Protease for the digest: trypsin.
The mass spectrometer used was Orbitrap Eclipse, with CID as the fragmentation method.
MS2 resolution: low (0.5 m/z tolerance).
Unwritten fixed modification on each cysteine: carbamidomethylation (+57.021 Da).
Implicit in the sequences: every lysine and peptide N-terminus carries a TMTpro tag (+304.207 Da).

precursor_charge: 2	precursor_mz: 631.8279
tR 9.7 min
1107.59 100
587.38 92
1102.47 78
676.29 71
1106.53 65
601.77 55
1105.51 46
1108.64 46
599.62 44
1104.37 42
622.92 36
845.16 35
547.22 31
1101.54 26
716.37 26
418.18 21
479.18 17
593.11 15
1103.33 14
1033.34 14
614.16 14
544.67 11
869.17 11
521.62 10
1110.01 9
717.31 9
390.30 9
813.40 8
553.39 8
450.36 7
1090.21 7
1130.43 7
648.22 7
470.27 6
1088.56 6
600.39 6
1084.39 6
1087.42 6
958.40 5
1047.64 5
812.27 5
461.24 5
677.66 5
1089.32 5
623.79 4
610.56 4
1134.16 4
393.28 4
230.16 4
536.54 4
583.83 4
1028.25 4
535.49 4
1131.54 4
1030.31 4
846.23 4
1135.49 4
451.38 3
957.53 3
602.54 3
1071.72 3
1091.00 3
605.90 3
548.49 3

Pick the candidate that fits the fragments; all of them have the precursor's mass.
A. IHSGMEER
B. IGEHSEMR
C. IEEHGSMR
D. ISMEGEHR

Answer: C

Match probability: 99%
Assigned peaks:
393.28: y3
587.38: y5
716.37: y6
845.16: y7
418.18: b1
547.22: b2
676.29: b3
813.40: b4
957.53: b6
479.18: b6^2+
1088.56: b7
544.67: b7^2+
390.30: a1
648.22: a3
622.92: precursor-H2O^2+
717.31: y6 isotope
846.23: y7 isotope